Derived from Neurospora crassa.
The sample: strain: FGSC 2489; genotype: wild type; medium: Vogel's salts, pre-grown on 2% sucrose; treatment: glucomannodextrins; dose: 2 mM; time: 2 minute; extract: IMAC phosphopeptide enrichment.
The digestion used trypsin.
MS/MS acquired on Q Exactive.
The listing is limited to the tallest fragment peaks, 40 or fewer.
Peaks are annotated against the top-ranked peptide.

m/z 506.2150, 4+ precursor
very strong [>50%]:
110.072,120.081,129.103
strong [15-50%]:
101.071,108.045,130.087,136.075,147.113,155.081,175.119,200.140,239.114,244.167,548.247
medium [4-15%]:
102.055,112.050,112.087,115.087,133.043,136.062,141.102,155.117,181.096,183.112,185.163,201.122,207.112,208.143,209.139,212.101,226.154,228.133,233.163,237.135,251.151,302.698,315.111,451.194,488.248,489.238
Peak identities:
* 147.113 = y1 +K
* 451.194 = y4 +GC[Carbamidomethyl]S
* 548.247 = y5 +P
* 239.114 = b2 +TH
* 129.103 = y1-H2O
* 130.087 = y1-NH3
* 315.111 = int. PGC[Carbamidomethyl]
* 101.071 = Imm-Q
* 102.055 = Imm-E
* 110.072 = Imm-H
* 120.081 = Imm-F
* 133.043 = Imm-C(cam)
Possible peptides:
  THT[Phospho]GEKPHAC[Carbamidomethyl]QFPGC[Carbamidomethyl]SK [85%]
  another sequence or form [15%]
Elemental formula: C81H125N26O29PS2
Calculated mass: 2020.8285 Da
Precursor mass error: +1.2 ppm
Bonds covered: 4 of 16
Precursor neutral mass: 2020.831 Da